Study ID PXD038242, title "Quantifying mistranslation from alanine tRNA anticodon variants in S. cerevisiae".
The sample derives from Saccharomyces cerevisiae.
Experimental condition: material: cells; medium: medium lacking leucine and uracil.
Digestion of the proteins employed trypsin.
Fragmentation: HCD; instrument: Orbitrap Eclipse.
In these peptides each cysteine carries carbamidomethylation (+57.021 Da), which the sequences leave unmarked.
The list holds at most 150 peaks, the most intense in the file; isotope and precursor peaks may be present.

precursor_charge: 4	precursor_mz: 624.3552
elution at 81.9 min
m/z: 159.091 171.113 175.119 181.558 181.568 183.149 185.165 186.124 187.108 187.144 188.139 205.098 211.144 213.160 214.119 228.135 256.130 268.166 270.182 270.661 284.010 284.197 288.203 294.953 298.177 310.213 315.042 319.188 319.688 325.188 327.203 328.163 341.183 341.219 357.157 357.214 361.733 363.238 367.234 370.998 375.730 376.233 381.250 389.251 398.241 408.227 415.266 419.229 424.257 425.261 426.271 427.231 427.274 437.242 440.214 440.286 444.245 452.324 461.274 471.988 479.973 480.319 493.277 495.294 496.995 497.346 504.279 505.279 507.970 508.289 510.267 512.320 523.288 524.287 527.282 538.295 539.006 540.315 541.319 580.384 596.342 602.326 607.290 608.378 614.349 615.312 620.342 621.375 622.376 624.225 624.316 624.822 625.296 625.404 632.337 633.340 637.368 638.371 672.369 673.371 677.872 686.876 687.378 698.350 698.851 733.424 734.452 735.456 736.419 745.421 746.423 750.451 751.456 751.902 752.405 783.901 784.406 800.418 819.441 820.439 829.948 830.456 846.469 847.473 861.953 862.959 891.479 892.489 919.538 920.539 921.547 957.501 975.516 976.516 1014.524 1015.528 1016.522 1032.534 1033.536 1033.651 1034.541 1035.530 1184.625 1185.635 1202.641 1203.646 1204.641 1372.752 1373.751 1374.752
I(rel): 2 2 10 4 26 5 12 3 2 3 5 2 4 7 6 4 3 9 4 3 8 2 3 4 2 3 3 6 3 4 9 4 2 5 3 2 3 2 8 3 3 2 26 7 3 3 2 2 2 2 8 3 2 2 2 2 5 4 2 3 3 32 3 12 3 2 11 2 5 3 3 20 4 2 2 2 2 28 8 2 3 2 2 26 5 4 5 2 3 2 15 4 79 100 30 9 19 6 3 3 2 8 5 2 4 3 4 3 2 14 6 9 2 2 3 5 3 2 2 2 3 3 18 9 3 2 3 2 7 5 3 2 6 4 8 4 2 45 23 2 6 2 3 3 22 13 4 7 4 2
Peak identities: 175.119 (y1 +R); 288.203 (y2 +I); 389.251 (y3 +T); 504.279 (y4 +D); 632.337 (y5 +Q); 745.421 (y6 +L); 846.469 (y7 +T); 975.516 (y8 +E); 1032.534 (y9 +G); 1202.641 (y10 +K(ac)); 1372.752 (y11 +K(ac)); 686.876 (y11²⁺); 213.160 (b2 +IV); 327.203 (b3 +N); 426.271 (b4 +V); 540.315 (b5 +N); 637.368 (b6 +P); 750.451 (b7 +L); 186.124 (y3-H2O²⁺); 615.312 (y5-NH3); 957.501 (y8-H2O); 1014.524 (y9-H2O); 1184.625 (y10-H2O); 677.872 (y11-H2O²⁺); 523.288 (b5-NH3); 620.342 (b6-NH3); 733.424 (b7-NH3); 185.165 (a2); 512.320 (a5); 183.149 (internal PL-CO); 187.108 (internal VS); 211.144 (internal PL); 214.119 (internal VN); 228.135 (internal K(ac)G); 270.182 (internal VK(ac)); 310.213 (internal PLV); 325.188 (internal NPL); 328.163 (internal NVN); 341.219 (internal K(ac)K(ac)); 357.214 (internal SVK(ac)); 398.241 (internal K(ac)K(ac)G); 424.257 (internal VNPL); 427.231 (internal VNVN); 440.286 (internal VK(ac)K(ac)); 444.245 (internal SSVK(ac)); 527.282 (internal K(ac)K(ac)GE); 427.274 (b4 isotope); 505.279 (y4 isotope); 524.287 (b5-NH3 isotope); 541.319 (b5 isotope); 633.340 (y5 isotope); 638.371 (b6 isotope); 687.378 (y11²⁺ isotope); 746.423 (y6 isotope); 751.456 (b7 isotope); 847.473 (y7 isotope); 976.516 (y8 isotope); 1015.528 (y9-H2O isotope); 1033.536 (y9 isotope); 1034.541 (y9 2nd isotope); 1185.635 (y10-H2O isotope); 1203.646 (y10 isotope); 1204.641 (y10 2nd isotope); 1373.751 (y11 isotope); 1374.752 (y11 2nd isotope)
Sequence: IVNVNPLVSSVK(ac)K(ac)GETLQDTIR
Certainty: fairly confident, 90%
Modifications: acetylation on K12 and acetylation on K13
Chemical formula: C109H188N30O36
Precursor error: +4.6 ppm
Share of listed intensity explained: 47%
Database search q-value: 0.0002
Observed mass: 2493.392 Da